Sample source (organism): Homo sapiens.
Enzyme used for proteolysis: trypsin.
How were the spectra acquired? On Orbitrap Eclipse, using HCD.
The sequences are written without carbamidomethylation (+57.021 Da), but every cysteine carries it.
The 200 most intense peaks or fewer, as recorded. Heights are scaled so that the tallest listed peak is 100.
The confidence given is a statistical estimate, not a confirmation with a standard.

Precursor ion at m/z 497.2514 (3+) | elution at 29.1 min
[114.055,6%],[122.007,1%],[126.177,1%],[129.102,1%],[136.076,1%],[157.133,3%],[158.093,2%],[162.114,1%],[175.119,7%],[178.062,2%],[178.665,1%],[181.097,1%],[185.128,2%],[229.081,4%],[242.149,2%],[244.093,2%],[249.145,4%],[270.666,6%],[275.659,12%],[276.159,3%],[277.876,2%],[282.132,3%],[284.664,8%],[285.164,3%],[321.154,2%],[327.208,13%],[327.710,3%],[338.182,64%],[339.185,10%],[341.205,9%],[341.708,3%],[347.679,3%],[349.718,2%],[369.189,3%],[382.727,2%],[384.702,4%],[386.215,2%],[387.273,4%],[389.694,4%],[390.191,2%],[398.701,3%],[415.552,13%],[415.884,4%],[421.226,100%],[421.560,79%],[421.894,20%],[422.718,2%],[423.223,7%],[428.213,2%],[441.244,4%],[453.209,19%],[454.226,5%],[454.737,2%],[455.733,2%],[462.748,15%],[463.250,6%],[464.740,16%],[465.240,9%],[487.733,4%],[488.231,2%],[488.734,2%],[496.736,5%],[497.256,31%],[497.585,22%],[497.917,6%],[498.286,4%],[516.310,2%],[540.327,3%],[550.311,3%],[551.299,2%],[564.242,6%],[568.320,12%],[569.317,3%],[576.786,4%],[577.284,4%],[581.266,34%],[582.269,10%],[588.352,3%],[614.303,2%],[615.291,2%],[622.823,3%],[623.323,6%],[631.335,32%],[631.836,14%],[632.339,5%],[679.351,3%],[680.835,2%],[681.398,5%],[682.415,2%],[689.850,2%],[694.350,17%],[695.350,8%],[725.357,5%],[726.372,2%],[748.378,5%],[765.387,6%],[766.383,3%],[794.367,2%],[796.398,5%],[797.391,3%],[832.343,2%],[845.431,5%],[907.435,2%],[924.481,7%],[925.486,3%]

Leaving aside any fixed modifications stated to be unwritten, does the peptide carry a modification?
Yes, namely acetylation on the N-terminus.

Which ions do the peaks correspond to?
175.119  y1
338.182  y2
453.209  y3
581.266  y4
694.350  y5
347.679  y5^2
765.387  y6
631.335  y10^2
421.226  y10^3
114.055  b1
229.081  b2
725.357  b6
796.398  b7
398.701  b7^2
576.786  b10^2
158.093  y1-NH3
321.154  y2-NH3
564.242  y4-NH3
282.132  y4-H2O^2
622.823  y10-NH3^2
389.694  b7-H2O^2
390.191  b7-NH3^2
157.133  int. AL-CO
185.128  int. AL
242.149  int. LQ
244.093  int. QD
369.189  int. DPR
428.213  int. ALQD
568.320  int. PRDKA
136.076  imm Y
339.185  y2 M+1
421.560  y10^3 M+1
421.894  y10^3 M+2
577.284  b10^2 M+1
582.269  y4 M+1
631.836  y10^2 M+1
632.339  y10^2 M+2
695.350  y5 M+1

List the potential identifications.
[Acetyl]-ADPRDKALQDYR
Chance of being right: 99%